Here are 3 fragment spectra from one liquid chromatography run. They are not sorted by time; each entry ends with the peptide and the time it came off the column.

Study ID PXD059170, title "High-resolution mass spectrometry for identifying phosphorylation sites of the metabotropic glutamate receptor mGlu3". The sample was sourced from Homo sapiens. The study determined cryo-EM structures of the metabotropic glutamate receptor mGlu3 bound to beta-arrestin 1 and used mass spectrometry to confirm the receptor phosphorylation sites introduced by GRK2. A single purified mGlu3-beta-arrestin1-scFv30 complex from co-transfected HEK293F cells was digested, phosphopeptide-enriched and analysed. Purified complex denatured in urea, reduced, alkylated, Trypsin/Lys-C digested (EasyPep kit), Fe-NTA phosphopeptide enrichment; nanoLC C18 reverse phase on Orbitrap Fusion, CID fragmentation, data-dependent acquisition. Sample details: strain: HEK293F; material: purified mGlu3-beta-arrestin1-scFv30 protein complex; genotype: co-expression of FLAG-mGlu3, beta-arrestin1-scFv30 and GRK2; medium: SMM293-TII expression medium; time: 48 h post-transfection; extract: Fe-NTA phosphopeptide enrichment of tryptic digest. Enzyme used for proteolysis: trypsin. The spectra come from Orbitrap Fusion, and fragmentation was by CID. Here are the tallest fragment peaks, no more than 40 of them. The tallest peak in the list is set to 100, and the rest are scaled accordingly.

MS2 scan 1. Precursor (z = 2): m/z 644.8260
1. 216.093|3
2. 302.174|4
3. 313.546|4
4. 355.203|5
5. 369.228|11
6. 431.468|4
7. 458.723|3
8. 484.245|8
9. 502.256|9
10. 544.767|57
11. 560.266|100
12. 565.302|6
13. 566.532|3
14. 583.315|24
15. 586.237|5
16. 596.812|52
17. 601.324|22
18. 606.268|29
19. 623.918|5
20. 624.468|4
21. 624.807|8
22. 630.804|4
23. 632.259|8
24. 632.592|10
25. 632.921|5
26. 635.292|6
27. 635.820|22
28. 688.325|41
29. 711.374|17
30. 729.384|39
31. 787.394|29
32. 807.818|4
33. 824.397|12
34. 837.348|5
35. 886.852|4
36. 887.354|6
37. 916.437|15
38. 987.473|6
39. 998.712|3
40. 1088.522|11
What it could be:
* TVTAEVQPQCGR - 0.99
Annotated peaks:
m/z 302.17: b3
m/z 355.20: b4-H2O
m/z 458.72: y8++
m/z 484.25: b5-H2O
m/z 502.26: b5
m/z 544.77: y10++
m/z 560.27: y5
m/z 583.32: b6-H2O
m/z 601.32: b6
m/z 635.82: precursor-H2O++
m/z 688.33: y6
m/z 711.37: b7-H2O
m/z 729.38: b7
m/z 787.39: y7
m/z 916.44: y8
m/z 987.47: y9
m/z 1088.52: y10
Elution time: 19.1 minutes

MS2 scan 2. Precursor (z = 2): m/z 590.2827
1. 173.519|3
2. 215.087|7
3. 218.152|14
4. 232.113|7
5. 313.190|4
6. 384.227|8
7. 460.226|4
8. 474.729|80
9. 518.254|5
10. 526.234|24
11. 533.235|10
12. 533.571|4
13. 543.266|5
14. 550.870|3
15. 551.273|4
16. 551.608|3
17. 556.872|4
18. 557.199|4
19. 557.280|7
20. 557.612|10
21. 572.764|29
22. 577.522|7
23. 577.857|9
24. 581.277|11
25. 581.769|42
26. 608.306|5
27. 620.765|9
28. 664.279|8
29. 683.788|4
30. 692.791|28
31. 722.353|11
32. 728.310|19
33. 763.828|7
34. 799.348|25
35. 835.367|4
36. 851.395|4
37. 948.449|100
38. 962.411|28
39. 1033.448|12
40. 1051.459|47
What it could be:
* KCPENFNEAK - 0.99
Annotated peaks:
m/z 215.09: b2-NH3
m/z 218.15: y2
m/z 232.11: b2
m/z 474.73: y8++
m/z 526.23: y9++
m/z 581.28: precursor-H2O++
m/z 581.77: precursor-NH3++
m/z 608.31: y5
m/z 722.35: y6
m/z 851.40: y7
m/z 948.45: y8
m/z 962.41: b8
m/z 1033.45: b9
m/z 1051.46: y9
Elution time: 16.9 minutes

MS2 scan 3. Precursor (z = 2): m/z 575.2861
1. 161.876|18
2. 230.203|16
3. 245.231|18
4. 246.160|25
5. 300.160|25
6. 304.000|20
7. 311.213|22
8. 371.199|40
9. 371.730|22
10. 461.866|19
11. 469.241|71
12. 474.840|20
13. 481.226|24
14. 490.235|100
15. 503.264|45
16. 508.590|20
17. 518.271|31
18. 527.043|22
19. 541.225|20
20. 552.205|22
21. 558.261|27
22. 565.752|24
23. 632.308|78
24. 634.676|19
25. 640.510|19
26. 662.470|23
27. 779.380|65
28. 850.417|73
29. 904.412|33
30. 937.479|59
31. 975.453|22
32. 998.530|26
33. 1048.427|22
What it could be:
* GIEAFEQEAR - 0.99
Annotated peaks:
m/z 246.16: y2
m/z 300.16: b3
m/z 371.20: b4
m/z 481.23: y8-H2O++
m/z 490.24: y8++
m/z 503.26: y4
m/z 518.27: b5
m/z 632.31: y5
m/z 779.38: y6
m/z 850.42: y7
m/z 904.41: b8
m/z 975.45: b9
Elution time: 44.2 minutes